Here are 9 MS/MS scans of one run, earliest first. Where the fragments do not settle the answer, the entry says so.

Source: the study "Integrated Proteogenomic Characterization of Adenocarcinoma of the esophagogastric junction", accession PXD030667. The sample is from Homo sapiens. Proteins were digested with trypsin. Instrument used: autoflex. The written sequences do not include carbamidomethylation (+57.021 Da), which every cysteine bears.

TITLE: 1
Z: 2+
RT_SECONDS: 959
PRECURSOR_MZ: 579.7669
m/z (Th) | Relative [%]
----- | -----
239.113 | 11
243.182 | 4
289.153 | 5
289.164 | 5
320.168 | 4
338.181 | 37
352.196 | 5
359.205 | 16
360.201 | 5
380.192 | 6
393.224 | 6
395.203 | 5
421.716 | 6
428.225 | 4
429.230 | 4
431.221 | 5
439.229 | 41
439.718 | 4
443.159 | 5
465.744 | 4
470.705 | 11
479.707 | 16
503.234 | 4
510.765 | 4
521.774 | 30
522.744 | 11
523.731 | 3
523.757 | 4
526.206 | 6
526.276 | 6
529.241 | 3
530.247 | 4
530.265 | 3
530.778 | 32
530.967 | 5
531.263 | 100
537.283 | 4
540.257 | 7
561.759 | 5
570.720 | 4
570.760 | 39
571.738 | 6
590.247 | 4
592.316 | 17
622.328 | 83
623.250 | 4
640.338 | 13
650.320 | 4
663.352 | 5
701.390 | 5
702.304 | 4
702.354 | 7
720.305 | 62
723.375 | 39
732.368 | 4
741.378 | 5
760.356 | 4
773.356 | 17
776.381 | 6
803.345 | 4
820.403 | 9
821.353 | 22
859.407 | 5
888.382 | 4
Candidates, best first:
- SLHTPPS(ph)PSR | near certain
Modified residues: phosphorylation on S7
Share of listed intensity explained: 55%
Backbone bonds with an ion: 6 of 9
Observed mass: 1157.519 Da
Stretches of unproven order: S1-L2, P8-R10
Fragment assignments: 239.113 int HT | 320.168 b3-H2O | 338.181 b3 | 352.196 int LHT | 359.205 y3 | 428.225 y4-H3PO4 | 439.229 b4 | 470.705 y8-H2O++ | 479.707 y8++ | 526.206 y4 | 530.778 precursor-H3PO4++ | 570.760 precursor-H2O++ | 622.328 y6-H3PO4 | 623.250 y5 | 702.304 y6-H2O | 702.354 b7-H3PO4 | 720.305 y6 | 723.375 y7-H3PO4 | 803.345 y7-H2O | 821.353 y7

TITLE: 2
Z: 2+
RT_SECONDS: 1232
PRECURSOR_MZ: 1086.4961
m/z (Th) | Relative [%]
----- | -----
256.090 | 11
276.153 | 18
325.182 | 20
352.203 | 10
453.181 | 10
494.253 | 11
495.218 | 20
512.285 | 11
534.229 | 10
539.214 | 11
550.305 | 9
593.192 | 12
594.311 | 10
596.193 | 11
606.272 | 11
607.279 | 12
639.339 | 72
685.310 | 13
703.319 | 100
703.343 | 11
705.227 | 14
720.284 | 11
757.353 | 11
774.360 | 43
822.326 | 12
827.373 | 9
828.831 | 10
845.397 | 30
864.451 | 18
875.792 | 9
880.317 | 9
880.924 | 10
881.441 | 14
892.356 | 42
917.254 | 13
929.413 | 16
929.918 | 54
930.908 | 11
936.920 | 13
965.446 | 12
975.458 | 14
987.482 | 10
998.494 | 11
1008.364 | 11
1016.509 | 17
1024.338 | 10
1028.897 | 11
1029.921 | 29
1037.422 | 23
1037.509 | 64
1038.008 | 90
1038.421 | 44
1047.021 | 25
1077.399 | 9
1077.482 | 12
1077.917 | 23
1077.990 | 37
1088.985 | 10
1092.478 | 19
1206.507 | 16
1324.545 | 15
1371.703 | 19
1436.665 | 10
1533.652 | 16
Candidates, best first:
- DKAPVQPQQS(ph)PAAAPGGTDEK | very likely
Modified residues: phosphorylation on S10
Share of listed intensity explained: 46%
Backbone bonds with an ion: 8 of 20
Observed mass: 2170.978 Da
Stretches of unproven order: D1-A3, P4-Q6, P7-Q8, Q9-A12, G16-D19, E20-K21
Fragment assignments: 276.153 y2 | 325.182 int PVQ | 494.253 b5-NH3 | 606.272 y6 | 639.339 b6 | 685.310 y7-H2O | 703.319 y7 | 774.360 y8 | 827.373 y9-H2O | 845.397 y9 | 864.451 b8 | 929.413 y18++ | 1037.509 precursor-H3PO4++ | 1038.008 precursor-H3PO4++ iso1 | 1077.482 precursor-H2O++ | 1077.990 precursor-NH3++ | 1371.703 b14-H3PO4 | 1533.652 y15

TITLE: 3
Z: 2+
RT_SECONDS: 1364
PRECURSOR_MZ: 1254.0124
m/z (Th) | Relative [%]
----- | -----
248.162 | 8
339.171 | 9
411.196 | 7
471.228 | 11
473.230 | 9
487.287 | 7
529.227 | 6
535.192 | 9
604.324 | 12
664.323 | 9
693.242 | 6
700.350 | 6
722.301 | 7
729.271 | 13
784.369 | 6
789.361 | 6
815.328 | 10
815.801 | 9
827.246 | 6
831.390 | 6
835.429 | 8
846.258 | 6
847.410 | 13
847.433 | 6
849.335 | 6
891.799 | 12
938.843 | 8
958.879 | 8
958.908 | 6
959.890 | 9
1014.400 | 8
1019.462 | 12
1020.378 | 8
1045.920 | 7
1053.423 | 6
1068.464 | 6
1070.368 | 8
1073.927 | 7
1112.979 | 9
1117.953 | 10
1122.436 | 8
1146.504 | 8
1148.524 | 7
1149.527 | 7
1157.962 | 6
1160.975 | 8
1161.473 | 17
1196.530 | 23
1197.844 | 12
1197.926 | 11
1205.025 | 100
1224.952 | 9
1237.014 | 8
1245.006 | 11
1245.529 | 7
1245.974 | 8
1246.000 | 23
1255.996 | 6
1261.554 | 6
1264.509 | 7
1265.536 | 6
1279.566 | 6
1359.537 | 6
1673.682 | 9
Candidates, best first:
- SVSSGSSEIKS(ph)DDEGDENLQDTK | likely
- SVSSGSS(ph)EIKSDDEGDENLQDTK | long shot
- SVSS(ph)GSSEIKSDDEGDENLQDTK | long shot
Observed mass: 2506.010 Da
Fragment assignments for the leading candidate: 248.162 y2 | 473.230 y4-H2O | 604.324 y5 | 700.350 y6-H2O | 847.410 y7 | 1019.462 y9 | 1068.464 y20-H3PO4++ | 1073.927 y19++ | 1148.524 y10 | 1149.527 y10 iso1 | 1160.975 y21++ | 1161.473 y21++ iso1 | 1205.025 precursor-H3PO4++ | 1245.006 precursor-H2O++ | 1245.529 precursor-NH3++ | 1261.554 b13-H3PO4 | 1359.537 b13 | 1673.682 y14

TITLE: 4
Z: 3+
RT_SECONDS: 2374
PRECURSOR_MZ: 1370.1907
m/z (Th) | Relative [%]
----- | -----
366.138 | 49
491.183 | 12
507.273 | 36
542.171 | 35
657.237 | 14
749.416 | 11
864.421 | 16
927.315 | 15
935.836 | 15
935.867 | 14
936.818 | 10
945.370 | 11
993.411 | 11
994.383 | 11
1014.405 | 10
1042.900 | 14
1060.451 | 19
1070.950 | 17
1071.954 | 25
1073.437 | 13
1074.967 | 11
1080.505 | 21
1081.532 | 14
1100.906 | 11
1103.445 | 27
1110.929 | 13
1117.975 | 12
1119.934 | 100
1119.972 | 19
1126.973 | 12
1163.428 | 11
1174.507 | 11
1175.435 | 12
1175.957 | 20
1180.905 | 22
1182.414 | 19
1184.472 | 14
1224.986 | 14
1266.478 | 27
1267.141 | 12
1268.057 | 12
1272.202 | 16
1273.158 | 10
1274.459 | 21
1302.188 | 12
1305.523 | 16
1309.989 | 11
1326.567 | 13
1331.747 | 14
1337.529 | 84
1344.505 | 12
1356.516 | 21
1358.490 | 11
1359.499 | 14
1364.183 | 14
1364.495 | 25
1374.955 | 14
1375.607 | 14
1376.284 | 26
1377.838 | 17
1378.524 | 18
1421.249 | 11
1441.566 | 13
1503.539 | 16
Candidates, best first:
- TINNQHS(ph)VES(ph)QDNDQPDYDSVAS(ph)DEDTDLETTASK | long shot
- T(ph)INNQHSVES(ph)QDNDQPDYDSVAS(ph)DEDTDLETTASK | long shot
- TINNQHS(ph)VES(ph)QDNDQPDYDS(ph)VASDEDTDLETTASK | long shot
- T(ph)INNQHSVES(ph)QDNDQPDYDS(ph)VASDEDTDLETTASK | long shot
Observed mass: 4107.550 Da
Fragment assignments for the leading candidate: 507.273 y5 | 749.416 y7 | 864.421 y8 | 927.315 b15-NH3++ | 935.836 b15++ | 1070.950 y20-H3PO4++ | 1080.505 y10 | 1103.445 b9 | 1110.929 y20-H2O++ | 1119.934 y20++ | 1175.435 b20-H3PO4++ | 1180.905 b19++ | 1224.986 b21-H3PO4++ | 1337.529 precursor-H3PO4+++ | 1364.183 precursor-H2O+++ | 1364.495 precursor-NH3+++ | 1503.539 y26++

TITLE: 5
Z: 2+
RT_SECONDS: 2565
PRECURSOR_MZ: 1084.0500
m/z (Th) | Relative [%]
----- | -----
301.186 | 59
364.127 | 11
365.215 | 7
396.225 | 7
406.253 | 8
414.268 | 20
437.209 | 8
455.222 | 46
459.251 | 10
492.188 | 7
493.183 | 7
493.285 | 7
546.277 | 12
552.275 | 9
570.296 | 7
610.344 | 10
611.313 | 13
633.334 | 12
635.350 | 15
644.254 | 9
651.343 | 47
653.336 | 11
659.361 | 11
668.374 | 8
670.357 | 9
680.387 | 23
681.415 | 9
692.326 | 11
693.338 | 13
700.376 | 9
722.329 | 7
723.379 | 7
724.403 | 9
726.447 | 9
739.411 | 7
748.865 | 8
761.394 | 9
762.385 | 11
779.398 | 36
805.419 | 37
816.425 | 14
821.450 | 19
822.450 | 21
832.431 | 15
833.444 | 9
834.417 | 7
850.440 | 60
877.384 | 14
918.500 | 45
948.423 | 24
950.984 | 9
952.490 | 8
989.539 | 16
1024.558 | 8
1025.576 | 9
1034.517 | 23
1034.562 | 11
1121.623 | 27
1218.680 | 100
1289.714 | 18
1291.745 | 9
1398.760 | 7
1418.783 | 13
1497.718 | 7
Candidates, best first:
- AQSVS(ph)PVQAPPPGGSAQLLPGK as its M+1 isotope | likely
- AQS(ph)VSPVQAPPPGGSAQLLPGK as its M+1 isotope | long shot
Observed mass: 2166.085 Da (M+1 peak)
Fragment assignments for the leading candidate: 301.186 y3 | 364.127 int VS(ph)P | 414.268 y4 | 455.222 b5-H3PO4 | 552.275 b6-H3PO4 | 651.343 b7-H3PO4 | 700.376 y15-H2O++ | 726.447 y7 | 779.398 b8-H3PO4 | 850.440 b9-H3PO4 | 877.384 b8 | 948.423 b9 | 1024.558 y11 | 1034.562 precursor-H3PO4++ | 1121.623 y12 | 1218.680 y13 | 1289.714 y14

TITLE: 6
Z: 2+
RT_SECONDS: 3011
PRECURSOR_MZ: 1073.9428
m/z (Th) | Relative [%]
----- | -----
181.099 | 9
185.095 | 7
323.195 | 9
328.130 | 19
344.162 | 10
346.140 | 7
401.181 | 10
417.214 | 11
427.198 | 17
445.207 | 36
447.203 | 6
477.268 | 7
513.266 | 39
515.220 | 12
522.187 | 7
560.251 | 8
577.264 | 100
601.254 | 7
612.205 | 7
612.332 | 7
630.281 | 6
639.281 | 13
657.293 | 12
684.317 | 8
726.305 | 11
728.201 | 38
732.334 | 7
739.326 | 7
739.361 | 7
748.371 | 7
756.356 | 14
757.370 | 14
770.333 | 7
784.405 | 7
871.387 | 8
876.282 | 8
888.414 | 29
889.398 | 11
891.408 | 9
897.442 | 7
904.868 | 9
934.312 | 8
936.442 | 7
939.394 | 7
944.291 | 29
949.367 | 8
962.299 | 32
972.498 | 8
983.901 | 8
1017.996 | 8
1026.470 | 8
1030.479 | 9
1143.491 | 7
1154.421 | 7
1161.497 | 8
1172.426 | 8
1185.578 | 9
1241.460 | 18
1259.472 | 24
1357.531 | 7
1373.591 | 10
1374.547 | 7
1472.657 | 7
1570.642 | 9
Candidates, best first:
- RCS(ph)EDFSPLSPDVPM(ox)TVN | very likely
Modified residues: phosphorylation on S3 and oxidation on M15
Share of listed intensity explained: 58%
Backbone bonds with an ion: 5 of 17
Observed mass: 2145.871 Da
Stretches of unproven order: R1-D5, F6-S7, P8-L9, P11-V13, P14-N18
Fragment assignments: 328.130 int PM(ox)T-H2O | 344.162 int VPM(ox) | 346.140 int PM(ox)T | 445.207 int VPM(ox)T | 513.266 y5-CH4SO | 577.264 y5 | 612.332 y6-CH4SO | 657.293 int PDVPM(ox)T | 728.201 b5 | 871.387 y8-NH3 | 888.414 y8 | 934.312 a7 | 944.291 b7-H2O | 949.367 b16-H2O++ | 962.299 b7 | 1154.421 b9-H2O | 1161.497 b10-H3PO4 | 1172.426 b9 | 1185.578 y11 | 1241.460 b10-H2O | 1259.472 b10 | 1373.591 b12-H3PO4 | 1472.657 b13-H3PO4 | 1570.642 b13

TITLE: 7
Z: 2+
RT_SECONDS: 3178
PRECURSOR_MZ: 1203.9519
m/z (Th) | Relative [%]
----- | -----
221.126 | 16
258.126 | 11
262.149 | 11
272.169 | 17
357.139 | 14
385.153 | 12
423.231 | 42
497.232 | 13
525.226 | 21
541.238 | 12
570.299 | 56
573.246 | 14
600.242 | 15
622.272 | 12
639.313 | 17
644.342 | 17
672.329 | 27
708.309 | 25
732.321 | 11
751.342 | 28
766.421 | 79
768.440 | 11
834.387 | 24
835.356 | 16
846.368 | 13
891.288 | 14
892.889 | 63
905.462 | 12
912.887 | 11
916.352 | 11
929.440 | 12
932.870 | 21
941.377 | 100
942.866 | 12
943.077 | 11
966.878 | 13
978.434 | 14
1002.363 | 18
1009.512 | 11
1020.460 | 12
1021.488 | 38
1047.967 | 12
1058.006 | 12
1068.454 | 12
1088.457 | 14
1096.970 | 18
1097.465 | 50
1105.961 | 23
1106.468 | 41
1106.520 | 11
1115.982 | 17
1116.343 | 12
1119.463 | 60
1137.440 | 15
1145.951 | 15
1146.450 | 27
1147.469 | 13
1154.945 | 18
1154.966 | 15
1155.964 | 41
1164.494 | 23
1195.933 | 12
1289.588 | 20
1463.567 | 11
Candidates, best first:
- GTEAS(ph)PPQNNS(ph)GSSS(ph)PVFTFR | likely
- GTEAS(ph)PPQNNS(ph)GSS(ph)SPVFTFR | long shot
- GT(ph)EASPPQNNS(ph)GSSS(ph)PVFTFR | long shot
Observed mass: 2405.889 Da
Fragment assignments for the leading candidate: 423.231 y3 | 525.226 b6-H3PO4 | 570.299 y4 | 622.272 b7-H3PO4 | 766.421 y6 | 932.870 y16-NH3++ | 941.377 y16++ | 1009.512 y9-H3PO4 | 1020.460 y8 | 1147.469 y10-NH3 | 1154.966 precursor-H3PO4++ | 1164.494 y10

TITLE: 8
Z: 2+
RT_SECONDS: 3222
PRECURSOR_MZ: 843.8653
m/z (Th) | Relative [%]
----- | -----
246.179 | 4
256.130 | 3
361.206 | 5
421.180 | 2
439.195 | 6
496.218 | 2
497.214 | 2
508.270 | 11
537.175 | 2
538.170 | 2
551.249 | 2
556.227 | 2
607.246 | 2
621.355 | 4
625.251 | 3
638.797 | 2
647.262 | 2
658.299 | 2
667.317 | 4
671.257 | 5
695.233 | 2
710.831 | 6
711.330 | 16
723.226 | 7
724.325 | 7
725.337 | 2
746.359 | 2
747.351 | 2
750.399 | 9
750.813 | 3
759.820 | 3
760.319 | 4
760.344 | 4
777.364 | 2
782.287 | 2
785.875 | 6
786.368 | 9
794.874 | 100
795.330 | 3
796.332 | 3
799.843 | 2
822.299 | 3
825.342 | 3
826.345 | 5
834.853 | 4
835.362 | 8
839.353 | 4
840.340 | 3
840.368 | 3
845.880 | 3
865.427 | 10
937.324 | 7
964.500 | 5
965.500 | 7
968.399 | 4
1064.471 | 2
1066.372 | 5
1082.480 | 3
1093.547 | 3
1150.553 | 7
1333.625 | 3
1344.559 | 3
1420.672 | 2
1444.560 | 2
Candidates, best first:
- PASGGS(ph)GEVDELFDVK | very likely
- PAS(ph)GGSGEVDELFDVK | long shot
Modified residues: phosphorylation on S6
Share of listed intensity explained: 72%
Backbone bonds with an ion: 12 of 15
Observed mass: 1685.716 Da
Stretches of unproven order: G4-S6, V15-K16
Fragment assignments for the leading candidate: 246.179 y2 | 256.130 b3 | 361.206 y3 | 439.195 b6-H3PO4 | 496.218 b7-H3PO4 | 508.270 y4 | 537.175 b6 | 621.355 y5 | 625.251 b8-H3PO4 | 638.797 y12-H3PO4++ | 667.317 y13-H3PO4++ | 695.233 a8 | 710.831 y14-H3PO4++ | 723.226 b8 | 724.325 b9-H3PO4 | 746.359 y15-H3PO4++ | 750.399 y6 | 750.813 y14-H2O++ | 759.820 y14++ | 760.319 y14++ iso1 | 794.874 precursor-H3PO4++ | 795.330 y15++ | 822.299 b9 | 834.853 precursor-H2O++ | 835.362 precursor-NH3++ | 839.353 b10-H3PO4 | 865.427 y7 | 937.324 b10 | 964.500 y8 | 968.399 b11-H3PO4 | 1066.372 b11 | 1093.547 y9 | 1150.553 y10 | 1333.625 y13-H3PO4 | 1420.672 y14-H3PO4

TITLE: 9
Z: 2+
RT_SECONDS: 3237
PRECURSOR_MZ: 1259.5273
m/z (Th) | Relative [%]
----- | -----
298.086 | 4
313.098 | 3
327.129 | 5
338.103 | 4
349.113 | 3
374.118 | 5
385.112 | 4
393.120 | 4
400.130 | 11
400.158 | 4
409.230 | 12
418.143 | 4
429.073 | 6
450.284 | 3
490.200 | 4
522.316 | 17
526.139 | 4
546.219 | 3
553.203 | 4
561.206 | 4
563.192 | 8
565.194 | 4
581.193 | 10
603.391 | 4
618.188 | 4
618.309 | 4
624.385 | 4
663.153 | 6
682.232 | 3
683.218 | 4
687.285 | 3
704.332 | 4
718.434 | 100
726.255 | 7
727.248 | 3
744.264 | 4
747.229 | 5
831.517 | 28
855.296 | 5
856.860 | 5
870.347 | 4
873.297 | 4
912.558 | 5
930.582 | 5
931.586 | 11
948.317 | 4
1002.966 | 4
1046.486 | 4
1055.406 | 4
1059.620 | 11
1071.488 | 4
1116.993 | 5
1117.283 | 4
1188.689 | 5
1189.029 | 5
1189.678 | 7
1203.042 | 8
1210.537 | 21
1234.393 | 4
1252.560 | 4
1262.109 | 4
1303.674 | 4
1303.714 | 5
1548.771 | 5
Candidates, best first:
- STCS(ph)YYEDEDEEVLPVLRPH | likely
- S(ph)TCSYYEDEDEEVLPVLRPH | long shot
Observed mass: 2517.040 Da
Fragment assignments for the leading candidate: 349.113 b3 | 374.118 int EDE | 409.230 y3 | 418.143 b4-H3PO4 | 522.316 y4 | 581.193 b5-H3PO4 | 718.434 y6 | 744.264 b6-H3PO4 | 831.517 y7 | 873.297 b7-H3PO4 | 930.582 y8 | 1059.620 y9 | 1188.689 y10 | 1210.537 precursor-H3PO4++ | 1303.714 y11